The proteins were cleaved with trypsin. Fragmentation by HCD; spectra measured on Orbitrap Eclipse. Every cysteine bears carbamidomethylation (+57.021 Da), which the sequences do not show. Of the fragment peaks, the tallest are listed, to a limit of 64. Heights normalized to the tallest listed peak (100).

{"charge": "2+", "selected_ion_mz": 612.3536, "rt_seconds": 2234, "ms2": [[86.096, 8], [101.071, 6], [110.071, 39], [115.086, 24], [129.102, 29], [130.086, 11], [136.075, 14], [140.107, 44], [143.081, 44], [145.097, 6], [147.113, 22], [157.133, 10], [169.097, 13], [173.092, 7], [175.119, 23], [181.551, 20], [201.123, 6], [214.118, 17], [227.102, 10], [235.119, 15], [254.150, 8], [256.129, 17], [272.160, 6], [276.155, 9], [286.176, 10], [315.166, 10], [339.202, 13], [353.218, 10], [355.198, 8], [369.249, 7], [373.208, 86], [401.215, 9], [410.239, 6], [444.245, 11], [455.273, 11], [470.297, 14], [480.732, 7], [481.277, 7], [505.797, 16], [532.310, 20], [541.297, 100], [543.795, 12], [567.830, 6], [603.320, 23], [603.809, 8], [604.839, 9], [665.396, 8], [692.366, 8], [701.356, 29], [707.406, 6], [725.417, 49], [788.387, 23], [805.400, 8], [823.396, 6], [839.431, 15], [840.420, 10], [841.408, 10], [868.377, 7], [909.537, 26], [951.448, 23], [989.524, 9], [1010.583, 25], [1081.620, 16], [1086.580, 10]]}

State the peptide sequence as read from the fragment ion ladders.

The precursor's neutral mass is 1222.693 Da, given m/z 612.3536 and charge 2+.

y ladder (C-terminus first), start = water + proton (19.018):
y1 147.113: +128.095 = K
y2 276.155: +129.042 = E
y3 373.208: +97.053 = P
y4 444.245: +71.037 = A
y5 541.297: +97.052 = P
y? 725.417: +184.120 = a gap that fits A + L/I (order open)
y? 909.537: +184.120 = a gap that fits A + L/I (order open)
y? 1010.583: +101.046 = T
y? 1081.620: +71.037 = A
From the last y ion up to MH+: 142.08 = possibly A + A

We read the b series from the N-terminus, starting from a proton (1.007):
b2 143.081: +142.074 = possibly A + A
b3 214.118: +71.037 = A
b4 315.166: +101.048 = T

Sequence with mass gaps: [142.074]AT[184.120][184.120]PAPEK.

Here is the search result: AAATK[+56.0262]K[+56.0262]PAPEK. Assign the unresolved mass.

- AA: calculated 142.074, observed 142.074
- K[+56.0262]: calculated 184.121, observed 184.120
- K[+56.0262]: calculated 184.121, observed 184.120
Peptide mass: 1222.692 Da (calculated).

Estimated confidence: high
What each peak is: 147.113: y1, 276.155: y2, 373.208: y3, 444.245: y4, 541.297: y5, 725.417: y6, 909.537: y7, 455.273: y7^2, 1010.583: y8, 505.797: y8^2, 1081.620: y9, 143.081: b2, 214.118: b3, 315.166: b4, 129.102: y1-H2O, 130.086: y1-NH3, 355.198: y3-H2O, 707.406: y6-H2O, 532.310: y9-H2O^2, 567.830: y10-H2O^2, 481.277: b5-H2O, 665.396: b6-H2O, 115.086: a2, 145.097: int AT-CO, 169.097: int PA, 173.092: int AT, 227.102: int PE, 286.176: int TK[+56.0262], 353.218: int K[+56.0262]PA, 369.249: int K[+56.0262]K[+56.0262], 470.297: int TK[+56.0262]K[+56.0262]